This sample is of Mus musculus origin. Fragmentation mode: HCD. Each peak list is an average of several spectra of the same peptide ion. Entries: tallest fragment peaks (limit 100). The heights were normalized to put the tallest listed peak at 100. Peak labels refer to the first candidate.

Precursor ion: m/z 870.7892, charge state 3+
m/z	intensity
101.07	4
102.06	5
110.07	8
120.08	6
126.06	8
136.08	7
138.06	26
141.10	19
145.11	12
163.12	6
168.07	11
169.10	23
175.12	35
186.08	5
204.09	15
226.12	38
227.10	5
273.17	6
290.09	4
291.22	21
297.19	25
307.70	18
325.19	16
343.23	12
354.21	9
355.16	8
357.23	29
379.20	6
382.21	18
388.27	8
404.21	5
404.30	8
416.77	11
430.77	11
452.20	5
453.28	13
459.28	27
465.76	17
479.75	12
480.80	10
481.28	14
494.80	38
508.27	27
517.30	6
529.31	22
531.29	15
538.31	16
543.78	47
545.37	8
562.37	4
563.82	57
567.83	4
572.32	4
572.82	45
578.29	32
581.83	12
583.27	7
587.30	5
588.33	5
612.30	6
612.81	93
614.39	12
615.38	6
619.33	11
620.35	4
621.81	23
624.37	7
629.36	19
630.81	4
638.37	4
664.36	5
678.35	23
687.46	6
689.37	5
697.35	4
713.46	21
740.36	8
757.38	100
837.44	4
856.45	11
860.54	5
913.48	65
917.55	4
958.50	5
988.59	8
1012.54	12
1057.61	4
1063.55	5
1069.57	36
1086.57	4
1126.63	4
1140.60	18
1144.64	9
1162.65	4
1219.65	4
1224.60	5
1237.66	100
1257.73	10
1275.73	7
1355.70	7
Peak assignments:
101.07,immonium Q
102.06,immonium E
120.08,immonium F
141.10,int. PA-CO
145.11,whole tag
169.10,int. PA
175.12,y1
226.12,int. PAG
227.10,int. PE
307.70,b3-H3PO4 2+
325.19,int. PAGV
355.16,int. PEQ
357.23,b4-H3PO4 2+
379.20,y6 2+
382.21,int. PAGVG
430.77,b5-H3PO4 2+
459.28,b6-H3PO4 2+
479.75,b5 2+
481.28,int. PAGVGV
494.80,b7-H3PO4 2+
508.27,b6 2+
531.29,y4
538.31,b8-H3PO4 2+
543.78,b7 2+
545.37,b2
578.29,b8-H2O 2+
581.83,b9-H3PO4 2+
583.27,int. PEQLD
587.30,b8 2+
614.39,b3-H3PO4
619.33,y12 2+
621.81,b9-H2O 2+
638.37,b10-H3PO4 2+
678.35,b10-H2O 2+
713.46,b4-H3PO4
740.36,y6-NH3
757.38,y6
856.45,y7
913.48,y8
917.55,b6-H3PO4
958.50,b5
988.59,b7-H3PO4
1012.54,y9
1069.57,y10
1140.60,y11
1162.65,b9-H3PO4
1219.65,y12-H2O
1237.66,y12
1275.73,b10-H3PO4
1355.70,b10-H2O
Best match: [iTRAQ4plex]-K[iTRAQ4plex]QS[Phospho]VFGASSLPAGVGVPEQLDR (prob. 99%)
Elemental formula: C106[13C]6H185N30[15N]2O37P
Bonds covered: 14 of 21
Stretches of unproven order: K1-Q2, S3-F5, S9-L10, P17-E18, Q19-D21